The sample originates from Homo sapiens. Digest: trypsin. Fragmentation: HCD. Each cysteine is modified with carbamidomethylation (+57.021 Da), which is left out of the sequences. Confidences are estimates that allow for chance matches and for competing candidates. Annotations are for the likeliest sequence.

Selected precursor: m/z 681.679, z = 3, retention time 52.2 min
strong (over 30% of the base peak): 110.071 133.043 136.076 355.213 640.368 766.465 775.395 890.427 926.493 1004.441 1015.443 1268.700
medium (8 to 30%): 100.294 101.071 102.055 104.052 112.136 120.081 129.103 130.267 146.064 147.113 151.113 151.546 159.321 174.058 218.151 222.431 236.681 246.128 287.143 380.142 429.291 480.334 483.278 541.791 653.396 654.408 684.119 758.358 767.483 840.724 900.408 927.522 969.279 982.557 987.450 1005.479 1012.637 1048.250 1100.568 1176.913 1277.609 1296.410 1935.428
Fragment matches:
y1 +K: 147.113
y2 +A: 218.151
y3 +H: 355.213
y8: 1004.441
b1 +(ac)-M: 174.058
b2 +L: 287.143
b6: 766.465
b7 +C: 926.493
y1-H2O: 129.103
y6-NH3: 758.358
a1: 146.064
imm(Q): 101.071
imm(E): 102.055
imm(M): 104.052
imm(H): 110.071
imm(C(cam)): 133.043
imm(Y): 136.076
Shortlist:
#1 (ac)-MLPRLICINDYEQHAK (0.99)
Elemental formula: C89H143N25O26S2; Monoisotopic mass: 2042.0078 Da; Matched intensity: 47%; Bond coverage: 8 of 15; Protein match: 2-Hydroxyacid oxidase 1 (HAO1, Q9UJM8)